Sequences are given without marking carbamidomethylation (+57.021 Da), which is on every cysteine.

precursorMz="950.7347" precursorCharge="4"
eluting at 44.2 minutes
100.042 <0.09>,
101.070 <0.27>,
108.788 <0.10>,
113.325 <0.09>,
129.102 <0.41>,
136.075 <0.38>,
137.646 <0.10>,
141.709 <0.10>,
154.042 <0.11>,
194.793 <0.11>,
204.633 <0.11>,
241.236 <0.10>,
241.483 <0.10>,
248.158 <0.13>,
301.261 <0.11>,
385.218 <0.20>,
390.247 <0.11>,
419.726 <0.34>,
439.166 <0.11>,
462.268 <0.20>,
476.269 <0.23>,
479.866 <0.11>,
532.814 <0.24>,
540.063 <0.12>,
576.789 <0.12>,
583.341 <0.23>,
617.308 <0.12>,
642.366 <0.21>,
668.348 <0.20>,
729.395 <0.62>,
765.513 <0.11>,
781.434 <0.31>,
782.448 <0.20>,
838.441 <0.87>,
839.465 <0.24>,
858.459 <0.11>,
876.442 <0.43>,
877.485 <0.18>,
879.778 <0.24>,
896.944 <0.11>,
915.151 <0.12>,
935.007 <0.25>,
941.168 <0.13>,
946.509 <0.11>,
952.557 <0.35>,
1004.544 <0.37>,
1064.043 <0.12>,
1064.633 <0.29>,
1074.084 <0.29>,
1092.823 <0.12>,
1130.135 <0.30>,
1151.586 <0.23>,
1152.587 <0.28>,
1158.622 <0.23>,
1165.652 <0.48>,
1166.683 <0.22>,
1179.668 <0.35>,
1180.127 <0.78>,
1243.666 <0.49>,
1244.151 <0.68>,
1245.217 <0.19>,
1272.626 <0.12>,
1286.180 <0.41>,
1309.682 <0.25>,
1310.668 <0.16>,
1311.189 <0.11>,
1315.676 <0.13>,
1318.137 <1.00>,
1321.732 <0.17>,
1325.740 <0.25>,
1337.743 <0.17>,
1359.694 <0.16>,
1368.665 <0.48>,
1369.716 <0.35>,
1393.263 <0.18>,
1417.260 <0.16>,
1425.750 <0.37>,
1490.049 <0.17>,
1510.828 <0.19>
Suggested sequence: AGAKPDQIGIITPYEGQRSYLVQYM(ox)QFSGSLHTK
P(correct): 90%
Modified residues: oxidation on M25; Elemental formula: C170H263N45O52S; Explained intensity: 43%; Cleavages seen: 13 of 33; From protein: Regulator of nonsense transcripts 1 (UPF1, Q92900); Measured neutral mass: 3798.910 Da
Assignments: a_2 101.070 | y_1-H2O 129.102 | imm(Y) 136.075 | y_2 248.158 | y_3 385.218 | b_9++ 419.726 | internal QYM(ox) 439.166 | b_10++ 476.269 | b_11++ 532.814 | b_12++ 583.341 | y_6 642.366 | b_7 668.348 | y_7 729.395 | b_8 781.434 | b_9 838.441 | y_8-H2O 858.459 | y_8 876.442 | b_11 1064.633 | b_12 1165.652 | b_23++ 1243.666 | y_22++ 1318.137 | y_23++ 1368.665 | b_14 1425.750

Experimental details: The sample material stems from Homo sapiens. Digest: trypsin. These are HCD spectra.